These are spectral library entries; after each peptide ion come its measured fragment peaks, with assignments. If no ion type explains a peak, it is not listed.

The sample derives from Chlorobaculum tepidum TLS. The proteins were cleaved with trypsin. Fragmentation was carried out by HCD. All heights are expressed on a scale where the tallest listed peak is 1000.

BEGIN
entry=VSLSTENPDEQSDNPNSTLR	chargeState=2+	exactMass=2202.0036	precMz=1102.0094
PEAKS
'187.107' '91' b2
'189.088' '58' ST internal
'201.123' '107' SL internal
'213.087' '80' PD internal
'231.098' '69' TE internal
'244.093' '56' EN internal
'282.180' '91' b3-18
'288.156' '74' SLS internal
'342.129' '93' PDE internal
'470.191' '66' PDEQ internal
'476.285' '98' y4
'687.379' '505' y6
'801.421' '615' y7
'916.449' '76' y8
'1003.477' '316' y9
'1131.536' '278' y10
'1260.581' '405' y11
'1375.608' '142' y12
'1472.659' '1000' y13
'1569.677' '78' y14-17
'1586.705' '259' y14
'1715.744' '146' y15
END
Estimated confidence: almost certain, 99%

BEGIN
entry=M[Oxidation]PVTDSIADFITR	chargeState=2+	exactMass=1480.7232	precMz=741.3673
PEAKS
'181.097' '281' b2-64
'245.095' '317' b2
'280.165' '253' b3-64
'344.162' '228' b3
'536.319' '400' y4
'696.352' '135' b7-64
'709.370' '633' precursor-64(2+)
'722.382' '385' y6
'835.464' '216' y7
'922.500' '559' y8
'1037.522' '398' y9
'1138.574' '1000' y10
'1237.648' '421' y11
'1334.693' '145' y12
END
Estimated confidence: almost certain, 99%